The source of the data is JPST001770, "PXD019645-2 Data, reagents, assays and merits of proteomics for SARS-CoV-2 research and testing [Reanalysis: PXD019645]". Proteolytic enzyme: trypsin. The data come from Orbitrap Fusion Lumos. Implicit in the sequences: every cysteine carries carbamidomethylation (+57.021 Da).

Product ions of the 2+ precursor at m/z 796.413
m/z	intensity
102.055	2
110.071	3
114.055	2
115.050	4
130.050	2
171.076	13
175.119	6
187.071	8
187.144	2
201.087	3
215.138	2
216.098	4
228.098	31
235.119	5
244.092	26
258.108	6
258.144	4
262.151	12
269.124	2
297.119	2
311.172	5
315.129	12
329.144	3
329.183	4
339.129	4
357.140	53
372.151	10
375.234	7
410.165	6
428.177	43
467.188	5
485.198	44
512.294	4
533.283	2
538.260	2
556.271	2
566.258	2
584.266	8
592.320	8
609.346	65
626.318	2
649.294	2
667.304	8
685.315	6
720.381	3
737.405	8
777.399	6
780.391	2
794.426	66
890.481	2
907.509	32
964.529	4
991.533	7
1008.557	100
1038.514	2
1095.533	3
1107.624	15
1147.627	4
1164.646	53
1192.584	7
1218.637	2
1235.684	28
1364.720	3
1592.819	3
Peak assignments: 175.12 (y1), 262.15 (y2), 375.23 (y3), 512.29 (y4), 609.35 (y5), 737.41 (y6), 794.43 (y7), 907.51 (y8), 1008.56 (y9), 1107.62 (y10), 1164.65 (y11), 1235.68 (y12), 1364.72 (y13), 114.06 (b1), 171.08 (b2), 228.10 (b3), 357.14 (b4), 428.18 (b5), 485.20 (b6), 584.27 (b7), 685.32 (b8), 592.32 (y5-NH3), 720.38 (y6-NH3), 777.40 (y7-NH3), 890.48 (y8-NH3), 991.53 (y9-NH3), 1147.63 (y11-NH3), 339.13 (b4-H2O), 410.17 (b5-H2O), 467.19 (b6-H2O), 566.26 (b7-H2O), 667.30 (b8-H2O), 780.39 (b9-H2O), 329.14 (a4), 556.27 (a7), 115.05 (internal GG), 187.07 (internal GE), 187.14 (internal TL-CO), 201.09 (internal EA), 215.14 (internal TL), 235.12 (internal PH), 244.09 (internal GGE), 258.11 (internal GEA), 258.14 (internal GVT), 315.13 (internal GGEA), 329.18 (internal AGVT), 102.06 (immonium E), 110.07 (immonium H)
Hits: {"(ac)-AGGEAGVTLGQPHLSR": 0.99}
PTMs: acetylation on the N-terminus | Monoisotopic mass: 1590.8114 Da | Bond coverage: 15 of 15 | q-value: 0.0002 | Observed mass: 1590.811 Da | Order not fixed by the main ion series: none